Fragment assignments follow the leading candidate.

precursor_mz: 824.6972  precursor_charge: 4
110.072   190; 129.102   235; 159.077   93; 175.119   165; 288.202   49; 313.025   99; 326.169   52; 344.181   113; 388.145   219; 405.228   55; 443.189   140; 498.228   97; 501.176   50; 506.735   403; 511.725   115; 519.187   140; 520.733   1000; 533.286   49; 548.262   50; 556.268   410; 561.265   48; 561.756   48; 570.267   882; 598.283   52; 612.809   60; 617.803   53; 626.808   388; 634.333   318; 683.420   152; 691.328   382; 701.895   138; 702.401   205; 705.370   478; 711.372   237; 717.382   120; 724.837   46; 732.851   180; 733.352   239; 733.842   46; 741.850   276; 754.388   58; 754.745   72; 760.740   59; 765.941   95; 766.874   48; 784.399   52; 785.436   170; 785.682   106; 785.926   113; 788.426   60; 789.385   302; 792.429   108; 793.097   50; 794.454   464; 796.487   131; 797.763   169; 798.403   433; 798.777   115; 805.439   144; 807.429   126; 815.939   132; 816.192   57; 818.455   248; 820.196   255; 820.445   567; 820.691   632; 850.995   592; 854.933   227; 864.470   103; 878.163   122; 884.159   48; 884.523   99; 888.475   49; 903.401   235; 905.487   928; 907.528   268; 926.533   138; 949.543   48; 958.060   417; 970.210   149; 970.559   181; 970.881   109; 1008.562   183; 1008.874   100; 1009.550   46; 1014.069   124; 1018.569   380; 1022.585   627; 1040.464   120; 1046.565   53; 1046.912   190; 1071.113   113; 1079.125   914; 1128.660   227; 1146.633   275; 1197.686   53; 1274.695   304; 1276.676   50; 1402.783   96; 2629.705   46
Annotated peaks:
175.119 → y1
405.228 → y3
533.286 → y4
634.333 → y5
705.370 → y6
818.455 → y7
905.487 → y8
1018.569 → y9
1146.633 → y10
1274.695 → y11
1402.783 → y12
701.895 → y12++
765.941 → y13++
794.454 → y14++
850.995 → y15++
907.528 → y16++
958.060 → y17++
1022.585 → y18++
1079.125 → y19++
1128.660 → y20++
926.533 → y24+++
970.210 → y25+++
1008.562 → y26+++
1046.565 → y27+++
159.077 → b2
388.145 → b4
519.187 → b5
903.401 → b8
1040.464 → b9
520.733 → b9++
570.267 → b10++
626.808 → b11++
691.328 → b12++
741.850 → b13++
798.403 → b14++
854.933 → b15++
717.382 → b19+++
797.763 → b21+++
864.470 → b23+++
344.181 → y6-H2O++
949.543 → y17-NH3++
1014.069 → y18-NH3++
501.176 → b5-H2O
511.725 → b9-H2O++
561.265 → b10-H2O++
561.756 → b10-NH3++
617.803 → b11-H2O++
732.851 → b13-H2O++
789.385 → b14-H2O++
820.196 → p-H2O++++
820.445 → p-NH3++++
110.072 → Imm-H
702.401 → y12++ 13C
733.352 → b13-H2O++ 13C
820.691 → p-NH3++++ 13C
Best hit: GTNDMKQQHVIETLIGKKQQISLATQMVR
Confidence in the match: almost certain, 99%
Other candidates: nothing close
Molecular formula: C140H243N43O44S2
Bond coverage: 24 of 28
From protein: T-complex protein 1 subunit epsilon (CCT5, P48643)
Residues: 497-525
Neutral mass: 3294.760 Da
Order taken from the database: G1-T2, K6-Q8, M27-V28

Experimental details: Organism of origin: Homo sapiens. The peptides come from proteins digested with trypsin. Fragmented using HCD.